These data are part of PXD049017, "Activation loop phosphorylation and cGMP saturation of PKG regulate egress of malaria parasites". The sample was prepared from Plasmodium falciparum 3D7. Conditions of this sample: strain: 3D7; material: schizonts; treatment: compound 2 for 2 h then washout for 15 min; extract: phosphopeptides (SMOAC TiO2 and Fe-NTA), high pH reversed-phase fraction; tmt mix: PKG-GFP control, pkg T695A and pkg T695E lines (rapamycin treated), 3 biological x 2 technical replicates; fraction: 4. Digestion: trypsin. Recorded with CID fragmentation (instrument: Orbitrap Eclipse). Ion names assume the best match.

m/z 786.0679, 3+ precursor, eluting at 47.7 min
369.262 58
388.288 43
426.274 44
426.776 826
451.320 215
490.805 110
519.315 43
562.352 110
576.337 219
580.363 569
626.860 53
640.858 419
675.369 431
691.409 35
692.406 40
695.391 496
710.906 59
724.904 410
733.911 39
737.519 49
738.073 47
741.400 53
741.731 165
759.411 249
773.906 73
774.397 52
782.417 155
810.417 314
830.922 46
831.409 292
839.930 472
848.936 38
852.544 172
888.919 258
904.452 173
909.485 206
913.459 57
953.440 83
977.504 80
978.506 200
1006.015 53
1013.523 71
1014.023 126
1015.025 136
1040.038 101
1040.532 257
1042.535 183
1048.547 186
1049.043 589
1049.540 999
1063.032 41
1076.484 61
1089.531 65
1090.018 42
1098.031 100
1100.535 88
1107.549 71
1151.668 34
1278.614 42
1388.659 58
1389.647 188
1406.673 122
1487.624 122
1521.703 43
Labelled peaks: y1 +K[TMTpro] (451.320), y2 +E (580.363), y3 +D (695.391), y4 +D (810.417), y5 +V (909.485), y6 +S[Phospho] (1076.484), b1 +[TMTpro]-K[TMTpro] (737.519), b1(2+) (369.262), b2 +D (852.544), b2(2+) (426.776), b3(2+) +Q (490.805), b4(2+) +G (519.315), b5 +N (1151.668), b5(2+) (576.337), b6(2+) +E (640.858), b9(2+) +S[Phospho]VD (831.409), b10(2+) +D (888.919), b11(2+) +E (953.440), y2-18 (562.352), y6-98 (978.506), y7-98 (1107.549), y9-98 (1278.614), y10-98 (1406.673), y10-17 (1487.624), y11-98 (1521.703), b7-98(2+) (675.369), b8-98(2+) (724.904), b9-98(2+) (782.417), b10-98(2+) (839.930), b11-98(2+) (904.452)
First choice: [TMTpro]-K[TMTpro]DQGNES[Phospho]VDDEK[TMTpro]
P(correct): 99%
Alternatives: none close
PTMs: a TMTpro tag on the N-terminus, a TMTpro tag on K1, phosphorylation on S7 and a TMTpro tag on K12
Formula: C77[13C]21H162N19[15N]6O38P
Cleavages seen: 11 of 11
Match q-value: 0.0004
Source protein: Pre-mRNA-processing factor 6, putative (PF3D7_1110200, Q8IIR0)
Position in protein: 1260-1271
Taxon: Plasmodium falciparum
Measured neutral mass: 2355.182 Da